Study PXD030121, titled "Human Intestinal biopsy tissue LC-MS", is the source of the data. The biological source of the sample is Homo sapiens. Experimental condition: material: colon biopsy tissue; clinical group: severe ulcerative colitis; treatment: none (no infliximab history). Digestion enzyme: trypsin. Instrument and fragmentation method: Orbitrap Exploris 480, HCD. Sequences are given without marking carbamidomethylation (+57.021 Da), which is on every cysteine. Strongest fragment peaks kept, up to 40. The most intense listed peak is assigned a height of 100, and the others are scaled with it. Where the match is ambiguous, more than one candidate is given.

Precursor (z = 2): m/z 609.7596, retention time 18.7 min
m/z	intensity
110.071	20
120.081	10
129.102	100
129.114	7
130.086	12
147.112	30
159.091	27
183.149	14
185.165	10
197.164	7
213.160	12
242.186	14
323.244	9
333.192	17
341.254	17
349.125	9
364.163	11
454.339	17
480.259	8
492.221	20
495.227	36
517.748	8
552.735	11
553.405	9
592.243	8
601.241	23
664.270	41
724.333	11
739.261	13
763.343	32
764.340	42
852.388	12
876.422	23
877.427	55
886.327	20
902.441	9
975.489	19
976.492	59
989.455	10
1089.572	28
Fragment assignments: 147.112 = y1+, 333.192 = y2+, 480.259 = y3+, 724.333 = y5+, 852.388 = y6+, 989.455 = y7+, 495.227 = y7++, 552.735 = y8++, 739.261 = b6+, 886.327 = b7+, 129.102 = y1-H2O+, 130.086 = y1-NH3+, 349.125 = b3-H2O+, 601.241 = precursor-NH3++, 110.071 = immonium H, 120.081 = immonium F, 159.091 = immonium W
Peptide call: NDHQEDFWK [0.99]
Modified residues: none
Molecular formula: C54H71N15O18
Calculated monoisotopic mass: 1217.5102 Da
Precursor error: -4.5 ppm
Explained intensity: 44%
Bonds covered: 7 of 8
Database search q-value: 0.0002
Organism: Homo sapiens
Residues whose order the peaks leave open: E5-D6
Likely also present: KLVIVGDGACGK, 2+, precursor 608.84. Ions: 242.186 = b2+, 341.254 = b3+, 364.163 = y3+, 454.339 = b4+, 492.221 = y5+, 553.405 = b5+, 664.270 = y7+, 763.343 = y8+, 876.422 = y9+, 975.489 = y10+